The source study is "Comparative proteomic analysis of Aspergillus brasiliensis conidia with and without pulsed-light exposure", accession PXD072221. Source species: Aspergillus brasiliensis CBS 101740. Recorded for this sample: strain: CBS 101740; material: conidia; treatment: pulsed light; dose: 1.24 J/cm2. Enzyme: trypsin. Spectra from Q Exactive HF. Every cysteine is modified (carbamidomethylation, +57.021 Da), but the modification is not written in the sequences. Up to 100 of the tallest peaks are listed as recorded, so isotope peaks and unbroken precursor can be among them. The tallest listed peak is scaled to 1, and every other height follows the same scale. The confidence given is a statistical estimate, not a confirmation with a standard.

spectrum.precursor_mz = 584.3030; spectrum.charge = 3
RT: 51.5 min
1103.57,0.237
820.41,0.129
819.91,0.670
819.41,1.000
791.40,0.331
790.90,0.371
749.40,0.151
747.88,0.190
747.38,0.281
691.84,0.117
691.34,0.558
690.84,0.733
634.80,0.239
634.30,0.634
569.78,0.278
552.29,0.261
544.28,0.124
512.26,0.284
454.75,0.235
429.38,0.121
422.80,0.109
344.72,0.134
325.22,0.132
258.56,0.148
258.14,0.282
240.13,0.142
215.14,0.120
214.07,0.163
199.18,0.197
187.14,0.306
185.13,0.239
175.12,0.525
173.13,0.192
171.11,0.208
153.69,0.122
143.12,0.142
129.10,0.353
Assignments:
y14++	819.41
y11++	690.84
y14++ iso1	819.91
y10++	634.30
y1+	175.12
y13++	790.90
y13++ iso1	791.40
internal TL-CO	187.14
y8++	512.26
b3+	258.14
y12++	747.38
y9++	569.78
internal LA	185.13
y10++ iso1	634.80
y7++	454.75
b2+	171.11
y12++ iso1	747.88
b3-H2O+	240.13
a2+	143.12
y14++ iso2	820.41
internal TL	215.14
Candidate peptides:
* LGSLLEDDEYRTLAR (prob. 99%)
Formula: C75H123N21O27
Mass error: -1.5 ppm
Intensity explained: 70%
Cleavages seen: 9 of 14
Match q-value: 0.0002
Protein match: Spermatogenesis-associated protein 20-like TRX domain-containing protein (ASPBRDRAFT_194611, A0A1L9UPU2)
Protein positions: 629-643
Protein's organism: Aspergillus brasiliensis
Order not shown by the fragments: E9-A14